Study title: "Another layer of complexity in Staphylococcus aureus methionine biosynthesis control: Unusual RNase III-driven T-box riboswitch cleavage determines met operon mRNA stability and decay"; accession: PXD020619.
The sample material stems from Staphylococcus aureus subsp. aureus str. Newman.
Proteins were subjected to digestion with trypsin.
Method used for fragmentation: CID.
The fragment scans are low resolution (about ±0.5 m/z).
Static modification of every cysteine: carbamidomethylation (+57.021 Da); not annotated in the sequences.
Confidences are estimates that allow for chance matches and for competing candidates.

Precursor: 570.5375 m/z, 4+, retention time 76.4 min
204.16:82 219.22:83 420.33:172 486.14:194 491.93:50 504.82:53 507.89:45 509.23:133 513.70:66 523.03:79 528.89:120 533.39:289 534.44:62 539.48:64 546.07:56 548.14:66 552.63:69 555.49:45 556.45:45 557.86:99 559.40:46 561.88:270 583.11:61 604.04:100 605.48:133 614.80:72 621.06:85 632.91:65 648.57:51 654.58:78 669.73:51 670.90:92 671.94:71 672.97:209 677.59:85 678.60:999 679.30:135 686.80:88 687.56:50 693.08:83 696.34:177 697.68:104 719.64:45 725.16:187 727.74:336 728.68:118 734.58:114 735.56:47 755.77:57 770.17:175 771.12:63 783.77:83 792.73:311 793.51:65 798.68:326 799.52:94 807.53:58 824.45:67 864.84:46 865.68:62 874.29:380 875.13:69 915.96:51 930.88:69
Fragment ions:
- y2+, 204.16
- y4+, 420.33
- y5+, 533.39
- y6+, 696.34
- y7+, 824.45
- y17+++, 678.60
- y18+++, 727.74
- b9++, 557.86
- b11++, 670.90
- b12+++, 486.14
- b13++, 792.73
- b13+++, 528.89
- b14++, 874.29
- b15+++, 621.06
- b17+++, 693.08
- y6-NH3+, 679.30
- b10-H2O++, 605.48
- a2+, 219.22
- y5+ iso1, 534.44
Sequences that fit:
#1 VFHRDDDTKLIDQYLTN(+0.98)GK (good, 95%)
PTMs: deamidation on N17 | Monoisotopic mass: 2278.1230 Da | Cleavages seen: 9 of 18 | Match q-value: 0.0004 | Measured neutral mass: 2278.121 Da